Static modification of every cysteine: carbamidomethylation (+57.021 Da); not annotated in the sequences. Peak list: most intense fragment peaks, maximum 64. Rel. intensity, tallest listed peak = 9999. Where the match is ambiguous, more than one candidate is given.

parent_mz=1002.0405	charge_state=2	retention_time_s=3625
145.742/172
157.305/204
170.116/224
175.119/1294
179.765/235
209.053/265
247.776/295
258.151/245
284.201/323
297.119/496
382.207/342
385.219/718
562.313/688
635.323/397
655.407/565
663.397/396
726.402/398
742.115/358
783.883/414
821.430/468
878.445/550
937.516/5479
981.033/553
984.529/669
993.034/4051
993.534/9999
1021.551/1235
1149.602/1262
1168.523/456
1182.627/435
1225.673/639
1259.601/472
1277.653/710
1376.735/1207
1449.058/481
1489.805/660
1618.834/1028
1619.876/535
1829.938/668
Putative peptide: EVREIVQQSLSVGNFAAR, probability 99%
Mass error: +3.4 ppm; Bond coverage: 10 of 17; Organism: Homo sapiens; Residues the ladder does not order: V2-R3, S9-L10, S11-V12, G13-A17
Annotation: y1 at 175.119, b3 at 385.219, y6 at 635.323, b6 at 726.402, y8 at 821.430, y17++ at 937.516, precursor-H2O++ at 993.034, precursor-NH3++ at 993.534, y10 at 1021.551, y11 at 1149.602, b10 at 1182.627, y12 at 1277.653, y13 at 1376.735, y14 at 1489.805, y15 at 1618.834

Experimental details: Sample species: Homo sapiens. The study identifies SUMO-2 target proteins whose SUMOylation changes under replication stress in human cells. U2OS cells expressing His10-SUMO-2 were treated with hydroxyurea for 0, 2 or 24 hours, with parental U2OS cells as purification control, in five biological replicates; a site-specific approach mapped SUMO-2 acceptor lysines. The protease here was trypsin. Peptides were fragmented with HCD.